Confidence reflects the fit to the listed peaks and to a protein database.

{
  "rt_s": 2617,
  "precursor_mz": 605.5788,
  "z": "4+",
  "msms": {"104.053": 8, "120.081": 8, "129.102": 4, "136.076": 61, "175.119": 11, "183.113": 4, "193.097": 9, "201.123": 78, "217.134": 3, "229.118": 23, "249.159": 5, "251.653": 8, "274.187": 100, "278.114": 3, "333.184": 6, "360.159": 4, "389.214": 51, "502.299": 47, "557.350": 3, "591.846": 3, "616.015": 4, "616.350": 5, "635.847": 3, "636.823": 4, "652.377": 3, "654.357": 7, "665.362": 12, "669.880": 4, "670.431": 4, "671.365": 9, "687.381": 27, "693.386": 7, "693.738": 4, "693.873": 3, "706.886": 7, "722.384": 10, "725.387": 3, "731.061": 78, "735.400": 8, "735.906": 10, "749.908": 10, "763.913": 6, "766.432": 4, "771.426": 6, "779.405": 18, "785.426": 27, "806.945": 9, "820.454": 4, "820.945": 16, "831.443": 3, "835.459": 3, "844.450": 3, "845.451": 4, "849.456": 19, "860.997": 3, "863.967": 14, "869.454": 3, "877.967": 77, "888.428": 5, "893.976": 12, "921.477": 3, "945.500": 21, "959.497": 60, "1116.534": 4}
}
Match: DLMVDRSALDRIIAAGGYIDVR
Confidence: firm
Chemical formula: C104H175N31O33S | Monoisotopic mass: 2418.2689 Da | Precursor error: +7.1 ppm | Bonds covered: 16 of 21 | From protein: 4Fe-4S ferredoxin iron-sulfur binding domain protein (Amuc_0984, B2UQS8) | Location: 116-137 | Protein's organism: Akkermansia muciniphila | Observed mass: 2418.286 Da | Order taken from the database: D1-L2, R6-A8, L9-D10
Explained peaks: 104.053 imm M | 136.076 imm Y | 175.119 y1 | 201.123 a2 | 229.118 b2 | 251.653 y4 2+ | 274.187 y2 | 278.114 int(GGY) | 333.184 y5 2+ | 360.159 b3 | 389.214 y3 | 502.299 y4 | 616.015 y17 3+ | 616.350 y17 3+ isotope | 636.823 b11 2+ | 652.377 y12 2+ | 654.357 y18 3+ | 665.362 y5 | 687.381 y19 3+ | 722.384 y6 | 731.061 y20 3+ | 749.908 b13 2+ | 766.432 y14 2+ | 779.405 y7 | 785.426 b14 2+ | 820.945 b15 2+ | 849.456 b16 2+ | 869.454 b17-NH3 2+ | 877.967 b17 2+ | 888.428 b8 | 921.477 y9 | 959.497 b18 2+ | 1116.534 b10

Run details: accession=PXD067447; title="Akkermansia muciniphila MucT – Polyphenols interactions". Source organism: Akkermansia muciniphila ATCC BAA-835. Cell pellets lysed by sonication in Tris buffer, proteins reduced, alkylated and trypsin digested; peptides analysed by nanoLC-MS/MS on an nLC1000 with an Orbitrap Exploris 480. Recorded for this sample: strain: MucT (ATCC BAA-835); material: cells; medium: basal medium; treatment: vehicle control; time: 21 h. The peptides come from proteins digested with trypsin. Data were collected with HCD fragmentation on Orbitrap Exploris 480.